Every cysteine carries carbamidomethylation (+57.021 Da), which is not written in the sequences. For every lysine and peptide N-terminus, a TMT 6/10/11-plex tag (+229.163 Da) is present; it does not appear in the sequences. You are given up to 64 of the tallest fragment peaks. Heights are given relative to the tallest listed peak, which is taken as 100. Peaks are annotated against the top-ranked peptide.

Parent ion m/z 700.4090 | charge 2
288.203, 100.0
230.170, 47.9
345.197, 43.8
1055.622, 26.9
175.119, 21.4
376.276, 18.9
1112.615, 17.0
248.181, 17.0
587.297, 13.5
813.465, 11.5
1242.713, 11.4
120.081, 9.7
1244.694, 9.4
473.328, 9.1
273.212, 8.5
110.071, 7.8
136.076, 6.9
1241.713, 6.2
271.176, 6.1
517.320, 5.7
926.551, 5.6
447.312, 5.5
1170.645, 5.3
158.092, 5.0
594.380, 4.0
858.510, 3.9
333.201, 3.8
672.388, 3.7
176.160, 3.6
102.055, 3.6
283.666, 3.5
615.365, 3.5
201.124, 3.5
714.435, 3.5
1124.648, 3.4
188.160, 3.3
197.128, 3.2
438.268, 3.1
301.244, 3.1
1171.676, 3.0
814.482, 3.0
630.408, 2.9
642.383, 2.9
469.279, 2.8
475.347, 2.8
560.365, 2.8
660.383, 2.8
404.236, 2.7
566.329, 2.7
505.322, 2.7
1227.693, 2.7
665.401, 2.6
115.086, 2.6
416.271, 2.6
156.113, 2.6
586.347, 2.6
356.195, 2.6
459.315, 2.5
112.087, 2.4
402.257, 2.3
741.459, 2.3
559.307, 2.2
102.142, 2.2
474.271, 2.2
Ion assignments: y1 175.12, y2 288.20, y7 814.48, y9 1055.62, b1 345.20, b8 1112.62, y1-NH3 158.09, y2-NH3 271.18, imm. R-NH3 112.09, whole tag 230.17
Candidate sequences:
1. DQLLLGDQLR, probable, 85%
Modified residues: only the fixed ones
Monoisotopic mass: 1398.8034 Da
Precursor error: +0.1 ppm
Bond coverage: 4 of 9
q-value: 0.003
Protein: Trifunctional enzyme subunit beta, mitochondrial (Hadhb, A0A0G2K330)
Position in protein: 350-359
Observed mass: 1398.803 Da
Stretches of unproven order: Q2-L3, L4-Q8

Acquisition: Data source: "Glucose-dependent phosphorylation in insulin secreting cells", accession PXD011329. Biological source: Rattus norvegicus. Sample conditions: strain: INS-1E; material: cell lysate; medium: Krebs-Ringer bicarbonate HEPES buffer; multiplexed conditions: high glucose 16.7 mM and low glucose 2.5 mM at 5, 30 and 60 min. Digestion protease: trypsin. Spectra were acquired on LTQ Orbitrap Elite.